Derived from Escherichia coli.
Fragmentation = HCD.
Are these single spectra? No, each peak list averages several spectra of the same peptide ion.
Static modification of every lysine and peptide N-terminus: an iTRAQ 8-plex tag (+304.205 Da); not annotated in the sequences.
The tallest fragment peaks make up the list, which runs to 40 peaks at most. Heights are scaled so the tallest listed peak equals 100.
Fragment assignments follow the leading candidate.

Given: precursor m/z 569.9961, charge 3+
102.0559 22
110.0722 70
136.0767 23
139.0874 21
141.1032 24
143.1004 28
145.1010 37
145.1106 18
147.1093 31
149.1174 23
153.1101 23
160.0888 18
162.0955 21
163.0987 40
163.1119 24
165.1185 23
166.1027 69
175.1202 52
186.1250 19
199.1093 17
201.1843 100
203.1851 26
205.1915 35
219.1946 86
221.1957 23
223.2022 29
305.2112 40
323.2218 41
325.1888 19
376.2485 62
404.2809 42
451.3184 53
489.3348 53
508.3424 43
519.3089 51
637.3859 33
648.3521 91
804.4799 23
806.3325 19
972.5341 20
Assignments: 102.0559 is imm. E | 305.2112 is intact tag | 325.1888 is int. PLN | 404.2809 is b1+ | 451.3184 is y1+ | 508.3424 is y2+ | 519.3089 is b2+ | 637.3859 is y3+ | 648.3521 is b3+ | 972.5341 is b6+
Leading candidate: VDEPLNVEGK - firm
Intensity explained: 28%
Cleavages seen: 7 of 9
From protein: Signal recognition particle receptor FtsY (ftsY, P10121)
Residues: 282-291
Residues the ladder does not order: P4-N6